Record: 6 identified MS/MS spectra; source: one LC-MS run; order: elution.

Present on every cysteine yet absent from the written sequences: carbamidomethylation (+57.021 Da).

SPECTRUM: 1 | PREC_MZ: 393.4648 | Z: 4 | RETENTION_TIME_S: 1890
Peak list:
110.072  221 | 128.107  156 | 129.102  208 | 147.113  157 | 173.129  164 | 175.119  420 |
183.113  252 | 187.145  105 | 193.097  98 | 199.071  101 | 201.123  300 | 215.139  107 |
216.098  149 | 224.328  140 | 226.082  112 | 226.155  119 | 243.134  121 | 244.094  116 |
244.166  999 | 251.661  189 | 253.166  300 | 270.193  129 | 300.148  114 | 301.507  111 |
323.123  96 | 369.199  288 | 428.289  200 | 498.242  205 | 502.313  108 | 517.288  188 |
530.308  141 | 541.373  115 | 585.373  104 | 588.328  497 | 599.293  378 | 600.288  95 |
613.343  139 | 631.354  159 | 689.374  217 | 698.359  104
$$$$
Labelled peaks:
m/z 110.072: imm. H
m/z 175.119: y1
m/z 253.166: b2-NH3
m/z 270.193: b2
m/z 300.148: y5++
m/z 369.199: y3
m/z 498.242: y4
m/z 502.313: a4
m/z 530.308: b4
m/z 599.293: y5
m/z 613.343: b5-H2O
m/z 631.354: b5
m/z 698.359: y6
Call: IRPYTLEVTEGHR
Match confidence: secure, 99%
Alternative assignments: -
Chemical formula: C69H111N21O21; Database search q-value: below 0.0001

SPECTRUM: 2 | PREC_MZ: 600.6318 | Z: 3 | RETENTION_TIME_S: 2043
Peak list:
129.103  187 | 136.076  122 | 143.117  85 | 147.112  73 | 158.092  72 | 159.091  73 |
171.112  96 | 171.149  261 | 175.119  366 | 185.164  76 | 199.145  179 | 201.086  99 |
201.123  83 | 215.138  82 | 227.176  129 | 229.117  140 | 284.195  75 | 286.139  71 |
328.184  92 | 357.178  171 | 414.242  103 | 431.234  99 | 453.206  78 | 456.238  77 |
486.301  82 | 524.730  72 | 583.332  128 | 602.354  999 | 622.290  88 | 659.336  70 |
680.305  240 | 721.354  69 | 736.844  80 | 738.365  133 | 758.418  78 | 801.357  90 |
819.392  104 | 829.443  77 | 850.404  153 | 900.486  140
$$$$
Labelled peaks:
m/z 158.092: y1-NH3
m/z 171.149: a2
m/z 175.119: y1
m/z 199.145: b2
m/z 328.184: b3
m/z 431.234: y4
m/z 524.730: y9++
m/z 680.305: y12++
m/z 736.844: y13++
m/z 801.357: y14++
Call: VVELPVDCDRADAANR
Match confidence: probable, 90%
Alternative assignments: -
Chemical formula: C73H122N24O27S; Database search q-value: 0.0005

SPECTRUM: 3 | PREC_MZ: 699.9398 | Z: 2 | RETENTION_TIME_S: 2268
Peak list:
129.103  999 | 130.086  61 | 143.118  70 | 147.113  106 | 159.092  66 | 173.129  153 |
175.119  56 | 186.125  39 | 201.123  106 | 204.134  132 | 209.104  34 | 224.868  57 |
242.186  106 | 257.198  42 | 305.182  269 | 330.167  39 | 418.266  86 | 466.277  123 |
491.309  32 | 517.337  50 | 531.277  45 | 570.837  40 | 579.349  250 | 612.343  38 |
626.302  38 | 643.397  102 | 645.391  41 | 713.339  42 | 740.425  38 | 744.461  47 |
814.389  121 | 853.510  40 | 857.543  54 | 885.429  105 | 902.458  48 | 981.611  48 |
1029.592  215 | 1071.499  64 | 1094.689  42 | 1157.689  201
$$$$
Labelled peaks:
m/z 129.103: y1-H2O
m/z 130.086: y1-NH3
m/z 147.113: y1
m/z 186.125: y2-H2O
m/z 204.134: y2
m/z 242.186: b2
m/z 257.198: int KK
m/z 305.182: y3
m/z 418.266: y4
m/z 491.309: b9++
m/z 517.337: y5
m/z 570.837: y11-NH3++
m/z 579.349: y11++
m/z 643.397: y12++
m/z 645.391: y6
m/z 744.461: y7
m/z 857.543: y8
m/z 981.611: b9
m/z 1029.592: y10
m/z 1094.689: b10
m/z 1157.689: y11
Call: IKKGDLVQVITGK
Match confidence: secure, 99%
Alternative assignments: -
Chemical formula: C63H115N17O18; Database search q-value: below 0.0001
Another precursor seems to contribute: SLEWATSCPPPR (2+), giving y1 175.119, b2 201.123, b3 330.167, y4 466.277, y6 713.339, y7 814.389, y8 885.429, y9 1071.499

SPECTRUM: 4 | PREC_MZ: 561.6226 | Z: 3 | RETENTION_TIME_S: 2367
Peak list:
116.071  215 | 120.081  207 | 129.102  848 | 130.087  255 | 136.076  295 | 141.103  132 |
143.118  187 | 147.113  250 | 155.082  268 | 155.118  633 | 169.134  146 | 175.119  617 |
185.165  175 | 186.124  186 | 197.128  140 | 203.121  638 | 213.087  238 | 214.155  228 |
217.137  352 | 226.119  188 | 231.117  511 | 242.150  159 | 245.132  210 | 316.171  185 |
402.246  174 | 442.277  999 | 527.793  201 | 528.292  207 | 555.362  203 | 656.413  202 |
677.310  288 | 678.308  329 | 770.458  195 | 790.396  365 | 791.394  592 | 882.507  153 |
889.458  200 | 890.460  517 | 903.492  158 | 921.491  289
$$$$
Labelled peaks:
m/z 175.119: y1
m/z 217.137: a2
m/z 245.132: b2
m/z 316.171: b3
m/z 442.277: y4
m/z 555.362: y5
m/z 656.413: y6
Call: MIAAQGGDPDATLPVAR
Match confidence: probable, 90%
Alternative assignments: -
Chemical formula: C71H119N21O24S; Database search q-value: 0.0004

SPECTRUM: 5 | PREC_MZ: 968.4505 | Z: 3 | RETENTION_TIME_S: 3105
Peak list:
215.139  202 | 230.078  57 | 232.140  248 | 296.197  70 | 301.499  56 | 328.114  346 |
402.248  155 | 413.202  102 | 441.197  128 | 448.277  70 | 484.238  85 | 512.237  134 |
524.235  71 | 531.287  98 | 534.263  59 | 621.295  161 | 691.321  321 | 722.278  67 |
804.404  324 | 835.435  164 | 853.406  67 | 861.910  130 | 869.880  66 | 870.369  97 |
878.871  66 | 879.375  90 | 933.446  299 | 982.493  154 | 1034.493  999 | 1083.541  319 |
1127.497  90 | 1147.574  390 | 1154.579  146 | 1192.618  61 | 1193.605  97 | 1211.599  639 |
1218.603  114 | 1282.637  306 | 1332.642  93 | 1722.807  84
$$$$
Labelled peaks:
m/z 215.139: b2
m/z 230.078: int ND
m/z 232.140: y2
m/z 296.197: b3-H2O
m/z 402.248: y4
m/z 531.287: y5
m/z 691.321: y6
m/z 804.404: y7
m/z 869.880: b18-H2O++
m/z 870.369: b18-NH3++
m/z 878.871: b18++
m/z 879.375: b18++ isotope
m/z 933.446: y8
m/z 1034.493: y9
m/z 1127.497: b12
m/z 1147.574: y10
m/z 1218.603: y11
m/z 1332.642: y12
Call: LTVDGTAGHGSMTNNDNAITELCEAVGR
Match confidence: probable, 90%
Alternative assignments: -
Chemical formula: C116H191N37O46S2; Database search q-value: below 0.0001
Another precursor seems to contribute: ITPDDLAGATFTISNTGSR (2+), giving y5 534.263, y6 621.295, y9 982.493, y10 1083.541, y11 1154.579, y12 1211.599, y13 1282.637

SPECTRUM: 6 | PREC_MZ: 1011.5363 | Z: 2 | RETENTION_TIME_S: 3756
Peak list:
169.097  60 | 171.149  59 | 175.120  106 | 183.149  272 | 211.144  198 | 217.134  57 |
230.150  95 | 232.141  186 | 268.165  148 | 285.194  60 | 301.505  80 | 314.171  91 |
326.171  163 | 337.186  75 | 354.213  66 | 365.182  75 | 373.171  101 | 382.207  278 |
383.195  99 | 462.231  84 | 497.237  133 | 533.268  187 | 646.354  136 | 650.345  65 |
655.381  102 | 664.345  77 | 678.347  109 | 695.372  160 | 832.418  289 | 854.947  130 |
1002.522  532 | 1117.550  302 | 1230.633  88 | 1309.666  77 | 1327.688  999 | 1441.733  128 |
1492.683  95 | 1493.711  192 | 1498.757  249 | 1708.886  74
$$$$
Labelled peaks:
m/z 171.149: a2
m/z 175.120: y1
m/z 183.149: int PL-CO
m/z 211.144: int PL
m/z 232.141: y2
m/z 268.165: int PLG
m/z 314.171: b3
m/z 326.171: int DPL
m/z 382.207: int PLGN
m/z 383.195: int DPLG
m/z 462.231: y4
m/z 533.268: y5
m/z 646.354: y6
m/z 664.345: y13++
m/z 678.347: b7-NH3
m/z 695.372: b7
m/z 832.418: y8
m/z 854.947: y17++
m/z 1002.522: y10
m/z 1117.550: y11
m/z 1230.633: y12
m/z 1309.666: y13-H2O
m/z 1327.688: y13
m/z 1441.733: y14
m/z 1498.757: y15
m/z 1708.886: y17
Call: VVDPLGNPIDGLGEIATEGR
Match confidence: secure, 99%
Alternative assignments: -
Chemical formula: C87H144N24O31; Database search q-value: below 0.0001

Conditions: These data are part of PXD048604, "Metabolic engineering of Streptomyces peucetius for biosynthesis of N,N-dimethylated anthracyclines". Sample origin: Streptomyces peucetius subsp. caesius. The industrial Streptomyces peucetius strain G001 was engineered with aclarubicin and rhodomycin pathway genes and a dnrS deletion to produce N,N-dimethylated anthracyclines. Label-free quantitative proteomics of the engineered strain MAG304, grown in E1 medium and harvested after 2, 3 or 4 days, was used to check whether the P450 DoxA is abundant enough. enzyme=trypsin. The fragmentation method was HCD, and the measurements were made on Q Exactive HF.